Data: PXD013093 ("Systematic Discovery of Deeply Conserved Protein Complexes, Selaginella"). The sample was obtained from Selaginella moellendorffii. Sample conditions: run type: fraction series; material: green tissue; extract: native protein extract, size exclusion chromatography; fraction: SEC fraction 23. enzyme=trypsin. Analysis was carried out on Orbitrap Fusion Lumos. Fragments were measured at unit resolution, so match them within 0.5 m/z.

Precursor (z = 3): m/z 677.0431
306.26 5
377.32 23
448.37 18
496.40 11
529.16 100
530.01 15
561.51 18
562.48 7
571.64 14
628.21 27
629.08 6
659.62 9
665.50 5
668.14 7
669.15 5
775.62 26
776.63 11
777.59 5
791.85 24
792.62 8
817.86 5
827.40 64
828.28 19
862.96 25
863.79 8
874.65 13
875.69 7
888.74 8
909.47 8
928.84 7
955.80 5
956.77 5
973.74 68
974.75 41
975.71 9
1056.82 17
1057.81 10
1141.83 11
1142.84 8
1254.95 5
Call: VILQDFTGVPALVDLAAMR
Certainty: high
Mods: none
Chemical formula: C92H153N23O26S
Mass error: -0.2 ppm
Intensity explained: 80%
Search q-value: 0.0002
Explained peaks:
| m/z | ion |
|---|---|
| 306.26 | y2 |
| 377.32 | y3 |
| 448.37 | y4 |
| 529.16 | y10(2+) |
| 561.51 | y5 |
| 571.64 | b11(2+) |
| 628.21 | b12(2+) |
| 775.62 | y7 |
| 776.63 | y7 M+1 |
| 791.85 | b15(2+) |
| 827.40 | b16(2+) |
| 862.96 | b17(2+) |
| 874.65 | b8 |
| 875.69 | b8 M+1 |
| 888.74 | y8 |
| 909.47 | y17(2+) |
| 973.74 | b9 |
| 974.75 | b9 M+1 |
| 1056.82 | y10 |
| 1057.81 | y10 M+1 |
| 1141.83 | b11 |
| 1142.84 | b11 M+1 |
| 1254.95 | b12 |